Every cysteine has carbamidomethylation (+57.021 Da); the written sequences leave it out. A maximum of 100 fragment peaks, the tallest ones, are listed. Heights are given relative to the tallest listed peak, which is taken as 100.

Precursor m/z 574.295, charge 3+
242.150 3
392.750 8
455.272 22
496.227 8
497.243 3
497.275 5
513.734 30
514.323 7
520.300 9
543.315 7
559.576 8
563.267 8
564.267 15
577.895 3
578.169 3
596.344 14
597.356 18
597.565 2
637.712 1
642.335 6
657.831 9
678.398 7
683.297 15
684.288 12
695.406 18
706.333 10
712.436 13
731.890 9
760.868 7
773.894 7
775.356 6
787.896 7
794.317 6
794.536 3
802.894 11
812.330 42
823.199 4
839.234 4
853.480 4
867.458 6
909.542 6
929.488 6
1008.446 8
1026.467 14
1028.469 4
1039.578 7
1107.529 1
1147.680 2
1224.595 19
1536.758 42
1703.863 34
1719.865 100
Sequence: GKPDVVVK[+86.0368]EDEEYK (0.40)
Matched peaks:
  455.272 b_8²⁺
  497.275 b_5
  513.734 y_7²⁺
  563.267 y_8²⁺
  596.344 b_6
  683.297 y_5
  695.406 b_7
  787.896 b_13²⁺
  794.317 y_6-H2O
  812.330 y_6
  909.542 b_8
  1008.446 y_7-H2O
  1026.467 y_7
  1107.529 y_8-H2O
  1224.595 y_9

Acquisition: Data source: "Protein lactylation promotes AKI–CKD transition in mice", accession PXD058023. Material from Mus musculus was analysed. The sample: material: kidney. Protease for the digest: trypsin. The instrument used was timsTOF Pro. Where isotope peaks gave a fragment's charge, it was converted to its singly charged m/z.